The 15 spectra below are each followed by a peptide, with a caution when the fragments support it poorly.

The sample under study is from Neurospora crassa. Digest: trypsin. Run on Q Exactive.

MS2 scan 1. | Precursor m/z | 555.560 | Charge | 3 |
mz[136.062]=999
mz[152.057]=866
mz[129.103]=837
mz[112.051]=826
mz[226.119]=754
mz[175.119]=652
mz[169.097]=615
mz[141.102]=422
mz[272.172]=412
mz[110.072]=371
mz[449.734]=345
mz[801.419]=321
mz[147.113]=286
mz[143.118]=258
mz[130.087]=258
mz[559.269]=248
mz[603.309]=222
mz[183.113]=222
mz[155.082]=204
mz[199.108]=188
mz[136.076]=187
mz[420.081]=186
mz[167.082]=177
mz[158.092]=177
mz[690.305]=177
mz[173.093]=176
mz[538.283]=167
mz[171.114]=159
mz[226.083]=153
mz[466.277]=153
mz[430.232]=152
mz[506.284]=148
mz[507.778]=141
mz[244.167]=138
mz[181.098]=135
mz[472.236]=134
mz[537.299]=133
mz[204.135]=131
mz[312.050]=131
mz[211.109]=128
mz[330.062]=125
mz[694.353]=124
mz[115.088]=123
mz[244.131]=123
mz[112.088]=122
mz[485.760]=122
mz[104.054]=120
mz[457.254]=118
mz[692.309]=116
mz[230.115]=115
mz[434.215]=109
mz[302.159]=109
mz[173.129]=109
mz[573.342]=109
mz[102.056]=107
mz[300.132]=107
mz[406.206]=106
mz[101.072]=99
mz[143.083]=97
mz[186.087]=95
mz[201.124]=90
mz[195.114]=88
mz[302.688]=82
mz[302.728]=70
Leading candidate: RYNNGSGQMSMS(ph)PR 90%; alternatively RYNNGSGQMS(ph)MSPR 5%
The site of the modification is ambiguous.
Assigned peaks under the best match: {"175.119": "y1", "272.172": "y2", "559.269": "y5-H3PO4", "136.076": "imm. Y", "158.092": "y1-NH3", "690.305": "y6-H3PO4", "472.236": "y4-H3PO4", "112.088": "imm. R-NH3", "104.054": "imm. M", "692.309": "b6", "434.215": "b3", "302.159": "b2-H2O", "101.072": "imm. Q"}

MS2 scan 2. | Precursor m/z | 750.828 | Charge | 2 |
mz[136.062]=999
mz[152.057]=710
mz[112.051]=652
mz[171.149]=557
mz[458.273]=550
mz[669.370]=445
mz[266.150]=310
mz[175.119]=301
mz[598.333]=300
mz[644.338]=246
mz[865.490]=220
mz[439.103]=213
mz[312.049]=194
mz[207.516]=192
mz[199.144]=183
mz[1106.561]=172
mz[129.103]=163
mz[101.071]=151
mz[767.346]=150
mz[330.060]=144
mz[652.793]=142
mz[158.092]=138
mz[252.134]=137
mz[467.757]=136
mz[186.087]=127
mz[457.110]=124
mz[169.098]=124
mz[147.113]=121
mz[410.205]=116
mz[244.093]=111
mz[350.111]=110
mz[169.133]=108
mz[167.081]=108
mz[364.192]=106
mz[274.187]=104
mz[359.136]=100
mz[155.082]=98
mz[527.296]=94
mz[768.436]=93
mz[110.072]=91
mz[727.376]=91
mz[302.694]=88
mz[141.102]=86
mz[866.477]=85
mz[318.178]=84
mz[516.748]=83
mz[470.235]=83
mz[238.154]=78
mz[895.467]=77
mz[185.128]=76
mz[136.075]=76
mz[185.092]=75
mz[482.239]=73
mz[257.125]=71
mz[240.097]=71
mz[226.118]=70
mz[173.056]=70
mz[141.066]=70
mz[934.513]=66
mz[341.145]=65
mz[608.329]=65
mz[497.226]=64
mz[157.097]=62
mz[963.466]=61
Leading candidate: VVGDS(ph)PVAAS(ph)PSVR 99%
Assigned peaks: {"171.149": "a2", "458.273": "y4", "669.370": "y7-H3PO4", "175.119": "y1", "598.333": "y6-H3PO4", "865.490": "y9-H3PO4", "199.144": "b2", "767.346": "y7", "158.092": "y1-NH3", "274.187": "y2", "527.296": "y5-H3PO4", "768.436": "y8-H3PO4", "516.748": "y10-H3PO4²⁺", "238.154": "b3-H2O", "482.239": "y9²⁺", "963.466": "y9"}

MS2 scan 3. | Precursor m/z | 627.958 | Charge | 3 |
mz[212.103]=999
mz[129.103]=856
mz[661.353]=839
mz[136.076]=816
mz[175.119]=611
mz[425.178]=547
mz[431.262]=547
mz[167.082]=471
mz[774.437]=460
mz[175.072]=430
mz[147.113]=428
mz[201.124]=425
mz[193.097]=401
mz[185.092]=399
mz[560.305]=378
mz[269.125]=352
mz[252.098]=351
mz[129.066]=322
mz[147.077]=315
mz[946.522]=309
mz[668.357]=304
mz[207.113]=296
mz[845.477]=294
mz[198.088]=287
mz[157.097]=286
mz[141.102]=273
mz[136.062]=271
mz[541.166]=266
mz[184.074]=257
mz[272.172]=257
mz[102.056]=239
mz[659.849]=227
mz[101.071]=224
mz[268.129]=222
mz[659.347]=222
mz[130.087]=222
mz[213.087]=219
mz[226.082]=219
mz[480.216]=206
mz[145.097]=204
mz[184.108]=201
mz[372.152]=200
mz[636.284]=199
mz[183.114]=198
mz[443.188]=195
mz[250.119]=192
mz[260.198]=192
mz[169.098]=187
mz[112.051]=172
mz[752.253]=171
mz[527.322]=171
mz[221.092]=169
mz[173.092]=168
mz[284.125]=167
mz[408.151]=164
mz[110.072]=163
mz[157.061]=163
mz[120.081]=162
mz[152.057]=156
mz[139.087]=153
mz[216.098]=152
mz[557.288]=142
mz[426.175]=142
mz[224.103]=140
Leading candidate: SSS(ph)QAPNPSTALTEGNLK 65%; alternatively SS(ph)SQAPNPSTALTEGNLK 20%; alternatively S(ph)SSQAPNPSTALTEGNLK 10%
The site of the modification is ambiguous.
Assigned peaks under the best match: {"129.103": "y1-H2O", "661.353": "y6", "431.262": "y4", "774.437": "y7", "175.072": "b2", "147.113": "y1", "560.305": "y5", "147.077": "a2", "946.522": "y9", "845.477": "y8", "541.166": "b5", "102.056": "imm. E", "101.071": "imm. Q", "130.087": "y1-NH3", "372.152": "b4-H3PO4", "443.188": "b5-H3PO4", "260.198": "y2", "157.061": "b2-H2O", "557.288": "y11-NH3²⁺"}

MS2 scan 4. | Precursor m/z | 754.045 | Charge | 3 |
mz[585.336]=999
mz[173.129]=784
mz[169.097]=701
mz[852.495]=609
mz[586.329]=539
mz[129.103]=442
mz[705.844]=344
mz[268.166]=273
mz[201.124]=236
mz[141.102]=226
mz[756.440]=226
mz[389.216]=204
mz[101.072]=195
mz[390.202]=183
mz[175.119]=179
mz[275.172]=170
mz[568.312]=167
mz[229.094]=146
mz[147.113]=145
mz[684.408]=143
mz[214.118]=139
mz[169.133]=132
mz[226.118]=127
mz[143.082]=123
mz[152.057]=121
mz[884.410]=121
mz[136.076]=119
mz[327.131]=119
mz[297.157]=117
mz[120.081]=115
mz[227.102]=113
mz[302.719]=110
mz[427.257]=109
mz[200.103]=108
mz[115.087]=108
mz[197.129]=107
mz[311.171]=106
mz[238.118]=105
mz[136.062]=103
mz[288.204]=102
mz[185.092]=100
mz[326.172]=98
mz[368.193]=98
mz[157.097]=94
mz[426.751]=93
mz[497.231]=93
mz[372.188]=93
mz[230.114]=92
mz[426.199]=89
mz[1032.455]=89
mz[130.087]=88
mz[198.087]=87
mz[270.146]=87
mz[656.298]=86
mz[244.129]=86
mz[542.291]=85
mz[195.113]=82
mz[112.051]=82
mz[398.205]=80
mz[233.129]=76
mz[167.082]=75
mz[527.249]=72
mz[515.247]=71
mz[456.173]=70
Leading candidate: TVS(ph)QEELDKAQVPAVPVNGAK 90%; alternatively T(ph)VSQEELDKAQVPAVPVNGAK 5%
The site of the modification is ambiguous.
Assigned peaks under the best match: {"585.336": "y6", "173.129": "a2", "852.495": "y9", "129.103": "y1-H2O", "268.166": "internal-VPA", "201.124": "b2", "389.216": "y4", "101.072": "imm. Q", "275.172": "y3", "568.312": "y6-NH3", "147.113": "y1", "684.408": "y7", "884.410": "b8-H3PO4", "311.171": "internal-PVN", "368.193": "internal-PVNG", "426.751": "y9²⁺", "372.188": "y4-NH3", "130.087": "y1-NH3", "270.146": "b3-H3PO4", "195.113": "y4²⁺", "398.205": "b4-H3PO4", "527.249": "b5-H3PO4"}

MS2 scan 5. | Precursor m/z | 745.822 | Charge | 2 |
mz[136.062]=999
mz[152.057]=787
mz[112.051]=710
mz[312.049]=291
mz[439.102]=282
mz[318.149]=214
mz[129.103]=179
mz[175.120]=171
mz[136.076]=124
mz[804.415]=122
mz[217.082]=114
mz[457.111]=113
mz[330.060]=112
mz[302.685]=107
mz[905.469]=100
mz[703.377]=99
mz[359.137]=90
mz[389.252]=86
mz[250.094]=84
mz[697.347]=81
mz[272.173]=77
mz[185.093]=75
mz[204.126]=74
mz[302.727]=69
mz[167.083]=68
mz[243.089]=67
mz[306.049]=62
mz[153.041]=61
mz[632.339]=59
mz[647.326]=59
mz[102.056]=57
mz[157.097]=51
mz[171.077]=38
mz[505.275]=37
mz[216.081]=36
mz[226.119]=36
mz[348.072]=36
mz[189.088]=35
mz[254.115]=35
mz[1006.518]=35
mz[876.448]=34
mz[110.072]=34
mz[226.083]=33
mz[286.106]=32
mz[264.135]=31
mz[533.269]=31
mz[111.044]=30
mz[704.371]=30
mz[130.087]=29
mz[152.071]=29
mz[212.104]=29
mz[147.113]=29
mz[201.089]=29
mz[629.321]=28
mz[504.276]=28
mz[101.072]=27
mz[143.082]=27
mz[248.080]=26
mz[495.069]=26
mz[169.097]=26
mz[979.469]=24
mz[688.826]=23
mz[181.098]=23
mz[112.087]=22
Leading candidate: SES(ph)TTTTAQDTLR 55%; alternatively SEST(ph)TTTAQDTLR 30%
The site of the modification is ambiguous.
Assigned peaks under the best match: {"175.120": "y1", "804.415": "y7", "217.082": "b2", "905.469": "y8", "703.377": "y6", "389.252": "y3", "632.339": "y5", "102.056": "imm. E", "189.088": "a2", "1006.518": "y9", "286.106": "b3-H3PO4", "504.276": "y4", "101.072": "imm. Q", "112.087": "imm. R-NH3"}

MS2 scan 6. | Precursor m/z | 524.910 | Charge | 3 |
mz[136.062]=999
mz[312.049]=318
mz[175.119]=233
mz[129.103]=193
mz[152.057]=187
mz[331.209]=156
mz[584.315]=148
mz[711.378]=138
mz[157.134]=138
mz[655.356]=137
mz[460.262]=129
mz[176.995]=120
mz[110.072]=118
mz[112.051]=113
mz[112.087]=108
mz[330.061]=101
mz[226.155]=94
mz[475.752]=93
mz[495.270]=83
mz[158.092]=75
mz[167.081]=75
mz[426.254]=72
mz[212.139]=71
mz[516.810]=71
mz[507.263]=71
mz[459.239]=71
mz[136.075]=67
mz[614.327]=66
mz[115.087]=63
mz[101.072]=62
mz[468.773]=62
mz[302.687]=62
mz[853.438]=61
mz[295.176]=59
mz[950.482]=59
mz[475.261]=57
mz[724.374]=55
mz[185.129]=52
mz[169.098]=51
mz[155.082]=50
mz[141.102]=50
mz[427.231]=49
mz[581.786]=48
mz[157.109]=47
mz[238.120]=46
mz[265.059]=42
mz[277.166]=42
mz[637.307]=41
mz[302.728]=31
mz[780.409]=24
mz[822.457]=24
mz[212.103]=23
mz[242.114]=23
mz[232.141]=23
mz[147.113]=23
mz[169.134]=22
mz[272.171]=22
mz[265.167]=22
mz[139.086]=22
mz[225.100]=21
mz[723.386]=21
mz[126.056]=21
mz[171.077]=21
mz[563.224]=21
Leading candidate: LAQSASHS(ph)PPADVGR 95%
Assigned peaks: {"175.119": "y1", "331.209": "y3", "711.378": "y7", "157.134": "a2", "110.072": "imm. H", "112.087": "imm. R-NH3", "158.092": "y1-NH3", "614.327": "y6", "101.072": "imm. Q", "295.176": "b3-H2O", "185.129": "b2", "581.786": "y12-H3PO4²⁺", "157.109": "y1-H2O", "232.141": "y2"}

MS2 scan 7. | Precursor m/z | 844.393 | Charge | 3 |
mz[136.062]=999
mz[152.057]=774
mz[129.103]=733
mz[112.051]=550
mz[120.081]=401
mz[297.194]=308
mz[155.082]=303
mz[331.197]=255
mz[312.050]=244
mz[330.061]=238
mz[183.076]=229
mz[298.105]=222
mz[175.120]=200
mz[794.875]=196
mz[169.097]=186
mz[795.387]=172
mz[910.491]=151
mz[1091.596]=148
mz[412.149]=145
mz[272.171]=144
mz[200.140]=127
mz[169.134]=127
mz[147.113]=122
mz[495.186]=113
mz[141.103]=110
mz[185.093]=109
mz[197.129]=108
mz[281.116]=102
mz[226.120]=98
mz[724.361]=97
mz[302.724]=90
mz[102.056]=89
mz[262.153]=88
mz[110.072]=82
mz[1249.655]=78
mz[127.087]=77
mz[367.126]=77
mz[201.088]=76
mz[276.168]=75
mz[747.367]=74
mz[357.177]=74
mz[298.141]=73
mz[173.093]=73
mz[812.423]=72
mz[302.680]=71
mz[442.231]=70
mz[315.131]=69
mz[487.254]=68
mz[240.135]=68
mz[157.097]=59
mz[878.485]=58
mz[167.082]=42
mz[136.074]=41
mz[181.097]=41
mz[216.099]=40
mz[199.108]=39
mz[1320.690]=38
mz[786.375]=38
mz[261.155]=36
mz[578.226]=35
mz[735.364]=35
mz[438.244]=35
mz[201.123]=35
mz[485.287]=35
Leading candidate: (ac)-S(ph)ADNTTPVTTTAGGEKPAHLEPSK 90%
Assigned peaks: {"129.103": "y1-H2O", "331.197": "y3", "183.076": "b2-H3PO4", "298.105": "b3-H3PO4", "910.491": "y18²⁺", "412.149": "b4-H3PO4", "147.113": "y1", "102.056": "imm. E", "110.072": "imm. H", "1249.655": "y12", "812.423": "y16²⁺", "442.231": "y4-H2O", "157.097": "y3-H2O²⁺", "878.485": "y8", "1320.690": "y13"}

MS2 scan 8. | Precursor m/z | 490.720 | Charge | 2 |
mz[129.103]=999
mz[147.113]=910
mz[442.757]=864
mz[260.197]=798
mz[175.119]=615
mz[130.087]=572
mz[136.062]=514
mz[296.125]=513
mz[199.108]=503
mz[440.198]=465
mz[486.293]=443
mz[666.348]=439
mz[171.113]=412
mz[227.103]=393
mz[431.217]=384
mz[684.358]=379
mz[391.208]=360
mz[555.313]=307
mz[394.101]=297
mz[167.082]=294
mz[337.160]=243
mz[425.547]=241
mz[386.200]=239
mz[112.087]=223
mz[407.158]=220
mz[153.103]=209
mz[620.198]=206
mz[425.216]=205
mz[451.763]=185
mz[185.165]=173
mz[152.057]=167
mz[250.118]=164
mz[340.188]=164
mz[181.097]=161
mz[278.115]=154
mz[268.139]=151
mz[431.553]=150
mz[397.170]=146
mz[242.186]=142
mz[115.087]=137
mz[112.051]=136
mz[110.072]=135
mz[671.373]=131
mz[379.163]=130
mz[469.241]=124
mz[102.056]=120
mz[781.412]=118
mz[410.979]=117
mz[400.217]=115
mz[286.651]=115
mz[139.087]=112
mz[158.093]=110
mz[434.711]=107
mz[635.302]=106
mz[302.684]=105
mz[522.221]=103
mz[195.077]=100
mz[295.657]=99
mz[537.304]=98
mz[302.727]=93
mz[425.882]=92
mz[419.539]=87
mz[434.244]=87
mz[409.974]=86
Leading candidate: TPES(ph)PELK 99%
Assigned peaks: {"129.103": "y1-H2O", "147.113": "y1", "260.197": "y2", "130.087": "y1-NH3", "199.108": "b2", "440.198": "y7²⁺", "486.293": "y4", "171.113": "a2", "684.358": "y6-H3PO4", "391.208": "y7-H3PO4²⁺", "555.313": "y5-H3PO4", "394.101": "internal-PES(ph)", "620.198": "internal-PES(ph)PE", "340.188": "internal-PEL", "181.097": "b2-H2O", "397.170": "b4-H3PO4", "242.186": "y2-H2O", "102.056": "imm. E", "781.412": "y7-H3PO4"}

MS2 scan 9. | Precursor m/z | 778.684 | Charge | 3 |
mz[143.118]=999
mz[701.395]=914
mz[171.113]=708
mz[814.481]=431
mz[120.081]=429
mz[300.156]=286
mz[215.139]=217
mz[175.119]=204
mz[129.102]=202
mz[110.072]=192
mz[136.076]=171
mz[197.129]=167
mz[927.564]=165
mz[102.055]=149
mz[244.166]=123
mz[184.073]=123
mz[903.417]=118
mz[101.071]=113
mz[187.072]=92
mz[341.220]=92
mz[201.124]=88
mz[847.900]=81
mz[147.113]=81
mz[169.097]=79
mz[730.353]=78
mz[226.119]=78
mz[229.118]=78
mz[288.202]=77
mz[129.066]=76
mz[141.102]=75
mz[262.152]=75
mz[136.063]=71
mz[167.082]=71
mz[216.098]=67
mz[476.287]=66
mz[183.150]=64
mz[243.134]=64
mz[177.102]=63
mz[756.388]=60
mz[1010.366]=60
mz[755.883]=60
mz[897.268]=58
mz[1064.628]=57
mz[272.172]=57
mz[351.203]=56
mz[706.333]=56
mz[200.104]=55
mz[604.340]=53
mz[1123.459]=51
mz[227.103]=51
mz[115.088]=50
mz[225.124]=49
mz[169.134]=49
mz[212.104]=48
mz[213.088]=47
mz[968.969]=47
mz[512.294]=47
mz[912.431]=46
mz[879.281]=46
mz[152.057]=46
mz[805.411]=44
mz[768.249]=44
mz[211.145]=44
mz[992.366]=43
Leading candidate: AVEIES(ph)DSEDDHILPQTLSR 85%; alternatively AVEIESDS(ph)EDDHILPQTLSR 5%
The site of the modification is ambiguous.
Assigned peaks under the best match: {"143.118": "a2", "701.395": "y6", "171.113": "b2", "814.481": "y7", "300.156": "b3", "215.139": "internal-TL", "175.119": "y1", "110.072": "imm. H", "197.129": "internal-TL-H2O", "927.564": "y8", "102.055": "imm. E", "101.071": "imm. Q", "201.124": "internal-LS", "847.900": "y15-H3PO4²⁺", "226.119": "internal-PQ", "229.118": "internal-VE", "262.152": "y2", "476.287": "y4", "183.150": "internal-LP-CO", "243.134": "internal-EI", "756.388": "y13²⁺+i", "755.883": "y13²⁺", "1064.628": "y9", "351.203": "y6²⁺", "604.340": "y5", "225.124": "internal-EI-H2O", "968.969": "y17-H3PO4²⁺", "912.431": "y16-H3PO4²⁺", "211.145": "internal-LP"}

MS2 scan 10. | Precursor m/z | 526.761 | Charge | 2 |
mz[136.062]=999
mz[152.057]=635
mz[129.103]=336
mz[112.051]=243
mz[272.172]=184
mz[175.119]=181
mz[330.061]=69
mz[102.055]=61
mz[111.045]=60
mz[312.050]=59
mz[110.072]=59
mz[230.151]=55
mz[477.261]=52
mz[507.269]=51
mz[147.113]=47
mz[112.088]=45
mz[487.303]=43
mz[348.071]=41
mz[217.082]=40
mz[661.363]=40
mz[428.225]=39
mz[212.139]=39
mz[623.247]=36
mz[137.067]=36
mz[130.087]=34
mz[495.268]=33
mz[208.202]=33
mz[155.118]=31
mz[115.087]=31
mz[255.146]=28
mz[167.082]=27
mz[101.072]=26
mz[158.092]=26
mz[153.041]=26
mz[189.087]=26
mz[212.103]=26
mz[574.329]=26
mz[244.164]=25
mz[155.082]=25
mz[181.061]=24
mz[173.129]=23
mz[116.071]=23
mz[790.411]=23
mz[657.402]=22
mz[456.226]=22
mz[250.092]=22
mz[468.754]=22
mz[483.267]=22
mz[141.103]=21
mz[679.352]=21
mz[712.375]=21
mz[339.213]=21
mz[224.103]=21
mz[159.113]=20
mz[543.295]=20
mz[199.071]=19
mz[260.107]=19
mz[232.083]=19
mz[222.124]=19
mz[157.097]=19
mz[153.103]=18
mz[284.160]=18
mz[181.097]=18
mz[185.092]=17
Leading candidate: LSTKPSS(ph)PR 40%; alternatively LSTKPS(ph)SPR 20%; alternatively LST(ph)KPSSPR 15%; alternatively LS(ph)TKPSSPR 15%
The site of the modification is ambiguous.
Assigned peaks under the best match: {"272.172": "y2", "175.119": "y1", "112.088": "imm. R-NH3", "428.225": "y4-H3PO4", "623.247": "y5", "255.146": "y2-NH3", "158.092": "y1-NH3", "173.129": "a2", "284.160": "b3-H2O"}

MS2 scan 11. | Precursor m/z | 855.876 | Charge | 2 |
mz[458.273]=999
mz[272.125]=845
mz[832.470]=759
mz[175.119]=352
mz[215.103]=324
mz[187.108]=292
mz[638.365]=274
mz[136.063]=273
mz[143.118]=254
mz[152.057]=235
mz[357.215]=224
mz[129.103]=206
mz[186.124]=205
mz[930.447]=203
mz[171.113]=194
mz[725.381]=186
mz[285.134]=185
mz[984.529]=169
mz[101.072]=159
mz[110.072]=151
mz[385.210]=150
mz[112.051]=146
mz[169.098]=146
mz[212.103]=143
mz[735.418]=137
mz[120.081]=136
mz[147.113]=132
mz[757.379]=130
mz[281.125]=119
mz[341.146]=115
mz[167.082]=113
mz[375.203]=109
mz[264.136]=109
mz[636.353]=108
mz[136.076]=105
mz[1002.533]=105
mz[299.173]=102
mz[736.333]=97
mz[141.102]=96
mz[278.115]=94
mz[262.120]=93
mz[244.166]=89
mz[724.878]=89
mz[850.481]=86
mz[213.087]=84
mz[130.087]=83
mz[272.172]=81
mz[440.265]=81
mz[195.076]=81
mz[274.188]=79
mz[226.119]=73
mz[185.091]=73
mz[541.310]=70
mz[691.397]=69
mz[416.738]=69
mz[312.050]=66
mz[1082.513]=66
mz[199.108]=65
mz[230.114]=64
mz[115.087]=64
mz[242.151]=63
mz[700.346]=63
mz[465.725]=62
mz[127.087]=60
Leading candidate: DVGIQTS(ph)PPPT(ph)PSVR 75%; alternatively DVGIQT(ph)SPPPT(ph)PSVR 20%
The site of the modification is ambiguous.
Assigned peaks under the best match: {"458.273": "y4", "272.125": "b3", "832.470": "y8-H3PO4", "175.119": "y1", "215.103": "b2", "187.108": "a2", "638.365": "y6-H3PO4", "143.118": "internal-GI-CO", "357.215": "a4", "930.447": "y8", "171.113": "internal-GI", "101.072": "imm. Q", "385.210": "b4", "212.103": "internal-QT-H2O", "735.418": "y7-H3PO4", "167.082": "internal-PS-H2O", "299.173": "internal-GIQ", "736.333": "y6", "440.265": "y4-H2O", "274.188": "y2", "185.091": "internal-PS", "541.310": "y5-H3PO4", "416.738": "y8-H3PO4²⁺", "230.114": "internal-QT", "242.151": "internal-IQ", "465.725": "y8²⁺"}

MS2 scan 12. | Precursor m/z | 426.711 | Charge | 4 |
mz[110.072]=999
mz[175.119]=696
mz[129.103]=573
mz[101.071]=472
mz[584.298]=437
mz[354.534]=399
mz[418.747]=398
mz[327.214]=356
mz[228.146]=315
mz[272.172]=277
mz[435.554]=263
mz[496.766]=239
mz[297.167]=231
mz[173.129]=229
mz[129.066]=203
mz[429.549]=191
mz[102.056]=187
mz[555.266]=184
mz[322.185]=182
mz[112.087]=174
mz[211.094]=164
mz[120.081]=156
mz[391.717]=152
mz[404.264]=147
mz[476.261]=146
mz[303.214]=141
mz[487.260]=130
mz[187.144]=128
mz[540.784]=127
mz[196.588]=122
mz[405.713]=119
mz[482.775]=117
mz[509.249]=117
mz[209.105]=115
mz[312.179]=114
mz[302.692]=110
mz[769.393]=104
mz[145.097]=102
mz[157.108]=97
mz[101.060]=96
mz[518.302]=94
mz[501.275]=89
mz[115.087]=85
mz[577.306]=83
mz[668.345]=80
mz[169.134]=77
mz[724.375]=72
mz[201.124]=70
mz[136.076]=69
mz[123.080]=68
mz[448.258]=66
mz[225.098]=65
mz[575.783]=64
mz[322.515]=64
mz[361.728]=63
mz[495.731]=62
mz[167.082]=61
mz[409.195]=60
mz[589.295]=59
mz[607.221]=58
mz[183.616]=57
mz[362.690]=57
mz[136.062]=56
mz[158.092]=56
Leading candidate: RAS(ph)PDKSITLENHR 98%
Assigned peaks: {"110.072": "imm. H", "175.119": "y1", "228.146": "b2", "297.167": "b3-H3PO4", "102.056": "imm. E", "555.266": "y4", "112.087": "imm. R-NH3", "476.261": "y8-H2O²⁺", "540.784": "y9-NH3²⁺", "509.249": "b5-H3PO4", "312.179": "y2", "769.393": "y6", "157.108": "y1-H2O", "668.345": "y5", "724.375": "b7-H3PO4", "409.195": "y3-NH3", "607.221": "b5", "362.690": "b7-H3PO4²⁺", "158.092": "y1-NH3"}

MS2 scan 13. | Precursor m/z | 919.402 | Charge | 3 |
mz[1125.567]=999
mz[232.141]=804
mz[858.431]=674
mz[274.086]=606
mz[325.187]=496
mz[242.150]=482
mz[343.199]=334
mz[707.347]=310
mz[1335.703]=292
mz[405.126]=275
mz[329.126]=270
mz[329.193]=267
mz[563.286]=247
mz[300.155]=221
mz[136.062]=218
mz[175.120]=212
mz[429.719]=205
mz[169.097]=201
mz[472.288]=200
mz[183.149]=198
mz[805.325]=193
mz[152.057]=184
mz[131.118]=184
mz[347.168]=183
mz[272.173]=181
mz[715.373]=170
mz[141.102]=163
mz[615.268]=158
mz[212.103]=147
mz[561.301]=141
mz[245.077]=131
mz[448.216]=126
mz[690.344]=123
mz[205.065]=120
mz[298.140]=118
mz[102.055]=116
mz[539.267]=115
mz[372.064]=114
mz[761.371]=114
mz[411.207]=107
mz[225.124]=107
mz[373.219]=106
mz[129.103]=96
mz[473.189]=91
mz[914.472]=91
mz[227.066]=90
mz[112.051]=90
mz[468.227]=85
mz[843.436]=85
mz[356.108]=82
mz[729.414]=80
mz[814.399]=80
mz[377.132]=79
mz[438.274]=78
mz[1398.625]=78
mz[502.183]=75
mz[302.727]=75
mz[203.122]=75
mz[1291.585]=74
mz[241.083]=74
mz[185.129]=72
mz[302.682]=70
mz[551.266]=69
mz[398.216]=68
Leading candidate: LQTIPATEEASKPSGMET(ph)PPDS(ph)PGR 85%
Assigned peaks: {"232.141": "y2", "325.187": "b3-H2O", "242.150": "b2", "343.199": "b3", "707.347": "y7-H3PO4", "329.193": "y3", "175.120": "y1", "805.325": "y7", "102.055": "imm. E", "225.124": "b2-NH3", "438.274": "b4-H2O", "398.216": "y4-H3PO4"}

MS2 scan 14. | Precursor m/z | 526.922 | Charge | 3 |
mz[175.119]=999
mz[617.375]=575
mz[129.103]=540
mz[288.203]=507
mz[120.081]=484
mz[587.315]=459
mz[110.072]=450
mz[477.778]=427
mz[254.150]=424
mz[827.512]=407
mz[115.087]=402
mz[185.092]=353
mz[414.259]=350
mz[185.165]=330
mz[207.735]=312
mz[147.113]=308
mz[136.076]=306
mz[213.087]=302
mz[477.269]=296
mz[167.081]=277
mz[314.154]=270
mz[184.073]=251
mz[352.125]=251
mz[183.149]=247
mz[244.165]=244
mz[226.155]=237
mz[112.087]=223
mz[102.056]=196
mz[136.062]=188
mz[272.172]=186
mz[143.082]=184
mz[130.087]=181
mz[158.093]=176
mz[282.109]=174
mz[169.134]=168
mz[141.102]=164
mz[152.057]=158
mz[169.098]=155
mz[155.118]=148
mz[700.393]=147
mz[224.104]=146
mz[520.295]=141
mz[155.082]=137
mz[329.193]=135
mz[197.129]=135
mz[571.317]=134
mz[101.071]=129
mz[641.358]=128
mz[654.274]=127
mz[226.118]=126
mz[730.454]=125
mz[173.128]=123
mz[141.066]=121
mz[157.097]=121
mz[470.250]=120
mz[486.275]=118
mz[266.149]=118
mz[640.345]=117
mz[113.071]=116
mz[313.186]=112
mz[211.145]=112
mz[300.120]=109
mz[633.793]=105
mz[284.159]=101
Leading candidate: AAT(ph)TDPDPISNIKR 65%; alternatively AATT(ph)DPDPISNIKR 35%
The site of the modification is ambiguous.
Assigned peaks under the best match: {"175.119": "y1", "617.375": "y5", "827.512": "y7", "115.087": "a2", "414.259": "y7²⁺", "112.087": "imm. R-NH3", "143.082": "b2", "158.093": "y1-NH3", "520.295": "y9²⁺", "654.274": "b7-H3PO4", "226.118": "b3-H3PO4", "730.454": "y6"}

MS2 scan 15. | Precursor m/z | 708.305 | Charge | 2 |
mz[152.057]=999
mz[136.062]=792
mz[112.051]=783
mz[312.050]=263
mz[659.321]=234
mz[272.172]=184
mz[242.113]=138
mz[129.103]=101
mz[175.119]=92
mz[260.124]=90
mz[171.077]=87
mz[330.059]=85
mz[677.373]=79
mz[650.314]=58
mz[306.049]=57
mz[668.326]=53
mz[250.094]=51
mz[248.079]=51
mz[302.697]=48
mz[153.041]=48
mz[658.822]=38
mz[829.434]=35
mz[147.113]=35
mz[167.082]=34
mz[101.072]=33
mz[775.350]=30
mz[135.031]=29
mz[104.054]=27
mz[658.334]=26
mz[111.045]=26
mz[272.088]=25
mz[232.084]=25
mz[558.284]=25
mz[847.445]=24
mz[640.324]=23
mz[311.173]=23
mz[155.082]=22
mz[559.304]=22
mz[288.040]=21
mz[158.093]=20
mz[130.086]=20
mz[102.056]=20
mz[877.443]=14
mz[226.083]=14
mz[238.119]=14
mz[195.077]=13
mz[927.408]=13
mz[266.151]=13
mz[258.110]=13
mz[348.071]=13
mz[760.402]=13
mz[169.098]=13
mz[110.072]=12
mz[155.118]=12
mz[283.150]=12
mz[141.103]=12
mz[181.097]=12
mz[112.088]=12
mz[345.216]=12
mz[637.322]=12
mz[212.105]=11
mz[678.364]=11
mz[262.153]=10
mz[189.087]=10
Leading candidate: TSALS(ph)TPGPAT(ph)PR 75%; alternatively TSALST(ph)PGPAT(ph)PR 20%
The site of the modification is ambiguous.
Assigned peaks under the best match: {"272.172": "y2", "242.113": "b3-H2O", "175.119": "y1", "260.124": "b3", "171.077": "b2-H2O", "677.373": "y7-H3PO4", "775.350": "y7", "640.324": "b7-H3PO4", "158.093": "y1-NH3", "112.088": "imm. R-NH3", "189.087": "b2"}